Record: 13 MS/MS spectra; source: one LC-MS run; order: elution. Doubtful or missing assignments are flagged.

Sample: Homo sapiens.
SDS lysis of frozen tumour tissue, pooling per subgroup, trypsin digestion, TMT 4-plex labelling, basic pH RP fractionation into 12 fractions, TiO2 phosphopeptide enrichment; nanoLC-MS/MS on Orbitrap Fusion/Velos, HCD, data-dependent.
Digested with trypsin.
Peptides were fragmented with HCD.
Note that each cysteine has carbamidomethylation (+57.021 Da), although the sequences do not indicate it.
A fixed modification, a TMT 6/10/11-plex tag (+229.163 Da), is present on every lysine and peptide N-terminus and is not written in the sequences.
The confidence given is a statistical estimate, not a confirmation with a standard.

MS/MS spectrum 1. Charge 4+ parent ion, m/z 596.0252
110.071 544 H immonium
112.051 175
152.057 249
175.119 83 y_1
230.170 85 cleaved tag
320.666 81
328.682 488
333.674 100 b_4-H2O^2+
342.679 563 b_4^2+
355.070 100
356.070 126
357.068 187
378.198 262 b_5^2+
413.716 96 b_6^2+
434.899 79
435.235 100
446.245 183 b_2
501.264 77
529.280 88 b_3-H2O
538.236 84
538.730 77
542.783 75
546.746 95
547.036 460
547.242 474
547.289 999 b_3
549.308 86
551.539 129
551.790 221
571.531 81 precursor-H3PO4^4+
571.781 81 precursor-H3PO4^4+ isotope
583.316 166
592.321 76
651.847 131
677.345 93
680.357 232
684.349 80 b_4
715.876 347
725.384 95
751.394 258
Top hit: SETHAAGHS[+79.9663]QEKTHS[+79.9663]R
How sure: 45%
Next best: SETHAAGHSQEKT[+79.9663]HS[+79.9663]R (prob. 25%); SETHAAGHS[+79.9663]QEKT[+79.9663]HSR (prob. 15%)
Too few site-determining ions to place the modification firmly.
Source protein: Secretogranin-1 (CHGB, P05060)

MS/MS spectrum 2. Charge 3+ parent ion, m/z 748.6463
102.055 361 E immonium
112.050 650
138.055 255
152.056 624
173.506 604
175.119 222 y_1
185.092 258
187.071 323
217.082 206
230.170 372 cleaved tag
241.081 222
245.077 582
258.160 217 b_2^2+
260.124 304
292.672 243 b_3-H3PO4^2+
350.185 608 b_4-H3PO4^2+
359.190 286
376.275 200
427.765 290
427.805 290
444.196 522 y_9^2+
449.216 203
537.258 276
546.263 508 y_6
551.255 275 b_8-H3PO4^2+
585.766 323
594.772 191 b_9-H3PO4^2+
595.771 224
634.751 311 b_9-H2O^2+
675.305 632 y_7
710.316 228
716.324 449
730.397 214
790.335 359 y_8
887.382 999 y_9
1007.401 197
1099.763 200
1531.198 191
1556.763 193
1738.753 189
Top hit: RES[+79.9663]DESGESAPDEGGEGAR
How sure: 90%
Next best: RESDES[+79.9663]GESAPDEGGEGAR (prob. 5%)
Too few site-determining ions to place the modification firmly.
Source protein: Autophagy-related protein 9A (ATG9A, Q7Z3C6)

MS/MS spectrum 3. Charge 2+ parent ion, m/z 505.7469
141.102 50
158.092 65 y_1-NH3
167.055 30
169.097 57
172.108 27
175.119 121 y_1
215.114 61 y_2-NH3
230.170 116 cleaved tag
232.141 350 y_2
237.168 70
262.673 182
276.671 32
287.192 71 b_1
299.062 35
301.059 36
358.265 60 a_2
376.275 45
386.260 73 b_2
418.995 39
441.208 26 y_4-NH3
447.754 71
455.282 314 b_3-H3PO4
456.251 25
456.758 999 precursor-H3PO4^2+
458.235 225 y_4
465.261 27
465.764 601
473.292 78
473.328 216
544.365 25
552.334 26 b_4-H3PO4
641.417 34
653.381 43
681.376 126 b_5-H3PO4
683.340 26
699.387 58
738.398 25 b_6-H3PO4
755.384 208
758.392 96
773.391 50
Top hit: GVS[+79.9663]PEGR
How sure: 99%
Source protein: Apical junction component 1 homolog (AJM1, C9J069)

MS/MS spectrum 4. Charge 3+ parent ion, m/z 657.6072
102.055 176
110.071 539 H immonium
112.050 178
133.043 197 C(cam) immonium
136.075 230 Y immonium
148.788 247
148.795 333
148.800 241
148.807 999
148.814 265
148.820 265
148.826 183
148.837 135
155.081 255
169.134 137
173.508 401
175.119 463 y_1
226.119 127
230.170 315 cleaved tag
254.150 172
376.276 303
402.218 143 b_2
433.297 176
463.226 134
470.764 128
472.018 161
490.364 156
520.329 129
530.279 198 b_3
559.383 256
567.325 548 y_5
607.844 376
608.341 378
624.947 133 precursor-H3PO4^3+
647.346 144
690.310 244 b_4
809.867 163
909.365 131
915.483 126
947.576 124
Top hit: GDQCCYSHS[+79.9663]PPTPR
How sure: 40%
Next best: GDQCCY[+79.9663]SHSPPTPR (prob. 35%); GDQCCYS[+79.9663]HSPPTPR (prob. 15%)
Too few site-determining ions to place the modification firmly.
Source protein: tRNA (guanine(26)-N(2))-dimethyltransferase (TRMT1, Q9NXH9)

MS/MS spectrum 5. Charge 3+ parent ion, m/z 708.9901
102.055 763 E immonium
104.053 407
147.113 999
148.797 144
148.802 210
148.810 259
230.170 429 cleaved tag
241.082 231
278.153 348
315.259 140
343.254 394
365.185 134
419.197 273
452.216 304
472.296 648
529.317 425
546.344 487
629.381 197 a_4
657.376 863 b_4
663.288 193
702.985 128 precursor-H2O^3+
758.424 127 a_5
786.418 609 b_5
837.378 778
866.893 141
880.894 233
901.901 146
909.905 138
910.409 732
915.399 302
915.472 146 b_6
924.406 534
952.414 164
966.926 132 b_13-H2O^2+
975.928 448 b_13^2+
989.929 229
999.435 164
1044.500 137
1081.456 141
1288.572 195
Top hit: EQVAEETS[+79.9663]GDS[+79.9663]KAR
How sure: 55%
Next best: EQVAEET[+79.9663]SGDS[+79.9663]KAR (prob. 15%); EQVAEET[+79.9663]S[+79.9663]GDSKAR (prob. 10%); anything else (prob. 20%)
Too few site-determining ions to place the modification firmly.

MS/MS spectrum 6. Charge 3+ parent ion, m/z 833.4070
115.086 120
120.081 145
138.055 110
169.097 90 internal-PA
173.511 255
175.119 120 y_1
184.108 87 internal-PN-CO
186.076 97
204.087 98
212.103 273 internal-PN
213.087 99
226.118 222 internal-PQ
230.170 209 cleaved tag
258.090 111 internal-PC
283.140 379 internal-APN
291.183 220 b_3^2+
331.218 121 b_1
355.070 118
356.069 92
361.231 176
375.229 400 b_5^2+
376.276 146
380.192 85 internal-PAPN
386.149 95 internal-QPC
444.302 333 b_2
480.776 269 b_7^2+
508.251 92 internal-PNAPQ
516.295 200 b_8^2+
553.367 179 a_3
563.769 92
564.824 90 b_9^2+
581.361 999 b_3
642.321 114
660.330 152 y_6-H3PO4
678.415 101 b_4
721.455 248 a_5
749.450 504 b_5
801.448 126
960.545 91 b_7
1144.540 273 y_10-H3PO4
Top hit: TLHPAPNAPQPCQVSS[+79.9663]LSER
How sure: 40%
Next best: TLHPAPNAPQPCQVS[+79.9663]SLSER (prob. 35%); TLHPAPNAPQPCQVSSLS[+79.9663]ER (prob. 25%)
Too few site-determining ions to place the modification firmly.
Source protein: 1-phosphatidylinositol 4,5-bisphosphate phosphodiesterase delta-3 (PLCD3, Q8N3E9)

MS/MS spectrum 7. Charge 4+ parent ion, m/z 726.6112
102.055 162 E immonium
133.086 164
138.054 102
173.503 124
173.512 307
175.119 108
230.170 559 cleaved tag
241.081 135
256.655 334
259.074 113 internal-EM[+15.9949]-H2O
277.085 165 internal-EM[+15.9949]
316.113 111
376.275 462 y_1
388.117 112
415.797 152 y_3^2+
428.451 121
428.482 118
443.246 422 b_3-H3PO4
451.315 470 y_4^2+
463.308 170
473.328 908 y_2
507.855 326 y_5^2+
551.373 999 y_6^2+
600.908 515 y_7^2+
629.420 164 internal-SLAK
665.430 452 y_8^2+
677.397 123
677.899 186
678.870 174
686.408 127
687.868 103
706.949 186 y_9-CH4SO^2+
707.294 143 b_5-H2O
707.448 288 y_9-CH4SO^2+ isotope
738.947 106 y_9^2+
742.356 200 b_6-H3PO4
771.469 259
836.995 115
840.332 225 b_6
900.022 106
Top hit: SGS[+79.9663]PSDNSGAEEM[+15.9949]EVSLAKPK
How sure: 90%
Next best: S[+79.9663]GSPSDNSGAEEM[+15.9949]EVSLAKPK (prob. 5%)
Too few site-determining ions to place the modification firmly.
Source protein: RAC-alpha serine/threonine-protein kinase (AKT1, P31749)

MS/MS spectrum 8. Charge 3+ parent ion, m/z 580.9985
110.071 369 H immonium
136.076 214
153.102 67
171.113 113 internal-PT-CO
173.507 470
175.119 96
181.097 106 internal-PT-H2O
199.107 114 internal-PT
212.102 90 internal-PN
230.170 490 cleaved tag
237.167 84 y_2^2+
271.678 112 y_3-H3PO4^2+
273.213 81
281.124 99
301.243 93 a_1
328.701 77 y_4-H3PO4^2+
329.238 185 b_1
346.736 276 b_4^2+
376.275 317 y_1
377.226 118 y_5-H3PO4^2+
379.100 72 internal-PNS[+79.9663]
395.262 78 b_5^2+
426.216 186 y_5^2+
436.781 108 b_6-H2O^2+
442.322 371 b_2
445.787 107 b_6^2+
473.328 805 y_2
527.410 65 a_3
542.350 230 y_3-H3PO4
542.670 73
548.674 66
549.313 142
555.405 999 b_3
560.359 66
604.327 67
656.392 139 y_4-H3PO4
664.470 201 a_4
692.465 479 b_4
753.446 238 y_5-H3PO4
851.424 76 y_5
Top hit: VILHPTPNS[+79.9663]PK
How sure: 99%
Source protein: Calcium-dependent secretion activator 1 (CADPS, Q9ULU8)

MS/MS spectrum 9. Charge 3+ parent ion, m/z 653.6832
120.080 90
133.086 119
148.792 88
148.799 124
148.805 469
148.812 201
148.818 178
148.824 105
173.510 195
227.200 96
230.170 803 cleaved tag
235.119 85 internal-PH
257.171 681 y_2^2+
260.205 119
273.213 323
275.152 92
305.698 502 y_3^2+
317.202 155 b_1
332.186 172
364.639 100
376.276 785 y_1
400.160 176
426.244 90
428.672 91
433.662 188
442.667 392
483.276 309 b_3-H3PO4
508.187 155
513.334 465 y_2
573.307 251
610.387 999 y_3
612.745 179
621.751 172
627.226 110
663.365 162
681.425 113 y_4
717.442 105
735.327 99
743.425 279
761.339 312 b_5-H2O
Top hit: SPS[+79.9663]PTLGESLAPHK
How sure: 90%
Source protein: Pleckstrin homology-like domain family B member 1 (PHLDB1, Q86UU1)

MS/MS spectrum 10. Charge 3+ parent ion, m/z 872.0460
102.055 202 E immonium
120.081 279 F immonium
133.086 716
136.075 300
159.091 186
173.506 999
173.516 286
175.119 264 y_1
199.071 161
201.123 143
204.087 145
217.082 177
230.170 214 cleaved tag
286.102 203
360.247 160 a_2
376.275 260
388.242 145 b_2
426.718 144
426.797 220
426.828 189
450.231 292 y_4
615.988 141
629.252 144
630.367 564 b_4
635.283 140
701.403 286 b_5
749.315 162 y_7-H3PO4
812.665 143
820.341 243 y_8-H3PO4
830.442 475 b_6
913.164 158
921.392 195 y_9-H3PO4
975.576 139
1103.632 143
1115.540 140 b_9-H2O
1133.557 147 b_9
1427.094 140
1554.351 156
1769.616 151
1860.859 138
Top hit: SALEAESESLDSFTADS[+79.9663]DSTSR
How sure: 90%
Source protein: Synaptotagmin-like protein 4 (SYTL4, Q96C24)

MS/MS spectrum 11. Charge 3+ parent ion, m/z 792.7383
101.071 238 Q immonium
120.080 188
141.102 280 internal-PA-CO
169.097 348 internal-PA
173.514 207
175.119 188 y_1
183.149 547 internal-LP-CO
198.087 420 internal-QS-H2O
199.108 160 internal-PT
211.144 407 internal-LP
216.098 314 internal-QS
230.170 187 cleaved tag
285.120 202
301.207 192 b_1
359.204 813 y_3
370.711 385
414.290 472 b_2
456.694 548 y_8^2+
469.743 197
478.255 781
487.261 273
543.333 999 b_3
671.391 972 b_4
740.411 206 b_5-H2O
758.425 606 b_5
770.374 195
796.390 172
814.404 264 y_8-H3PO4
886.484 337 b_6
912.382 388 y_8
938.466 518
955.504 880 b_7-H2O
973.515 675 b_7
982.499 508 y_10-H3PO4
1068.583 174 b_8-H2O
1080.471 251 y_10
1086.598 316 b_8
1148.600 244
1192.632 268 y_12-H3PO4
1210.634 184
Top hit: ALEQSQSLPLPAPTSTS[+79.9663]PSR
How sure: 70%
Next best: ALEQSQSLPLPAPTS[+79.9663]TSPSR (prob. 15%); ALEQSQSLPLPAPTST[+79.9663]SPSR (prob. 5%)
Too few site-determining ions to place the modification firmly.
Source protein: Guanine nucleotide exchange factor DBS (MCF2L, O15068)

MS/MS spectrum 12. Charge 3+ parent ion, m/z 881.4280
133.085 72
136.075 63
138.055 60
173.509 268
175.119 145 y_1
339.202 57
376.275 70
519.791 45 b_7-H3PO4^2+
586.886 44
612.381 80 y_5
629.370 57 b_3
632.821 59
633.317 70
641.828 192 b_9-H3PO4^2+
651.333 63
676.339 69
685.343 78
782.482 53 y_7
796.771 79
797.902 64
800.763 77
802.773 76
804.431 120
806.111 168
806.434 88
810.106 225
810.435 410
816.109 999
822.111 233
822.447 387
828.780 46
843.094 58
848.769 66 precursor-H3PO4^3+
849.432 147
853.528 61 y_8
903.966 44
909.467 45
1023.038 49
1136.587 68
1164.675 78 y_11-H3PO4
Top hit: GWRPS[+79.9663]SREDS[+79.9663]LEAGLPLQVR
How sure: 50%
Next best: GWRPSS[+79.9663]REDS[+79.9663]LEAGLPLQVR (prob. 40%)
Too few site-determining ions to place the modification firmly.
Source protein: Chromogranin-A (CHGA, P10645)

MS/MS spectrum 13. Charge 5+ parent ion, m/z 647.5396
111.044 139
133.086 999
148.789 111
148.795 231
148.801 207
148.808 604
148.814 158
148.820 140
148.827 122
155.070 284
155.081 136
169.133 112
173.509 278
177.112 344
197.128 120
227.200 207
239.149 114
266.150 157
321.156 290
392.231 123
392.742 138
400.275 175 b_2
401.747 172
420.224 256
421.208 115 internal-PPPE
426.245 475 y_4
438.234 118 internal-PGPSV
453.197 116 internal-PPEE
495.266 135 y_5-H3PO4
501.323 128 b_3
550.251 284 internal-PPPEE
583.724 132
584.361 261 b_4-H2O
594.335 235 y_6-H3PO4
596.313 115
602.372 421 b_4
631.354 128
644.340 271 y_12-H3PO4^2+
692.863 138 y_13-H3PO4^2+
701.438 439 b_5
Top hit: AVTTVTQSTPVPGPSVPPPEELQVS[+79.9663]PGPR
How sure: 90%
Source protein: Host cell factor 1 (HCFC1, P51610)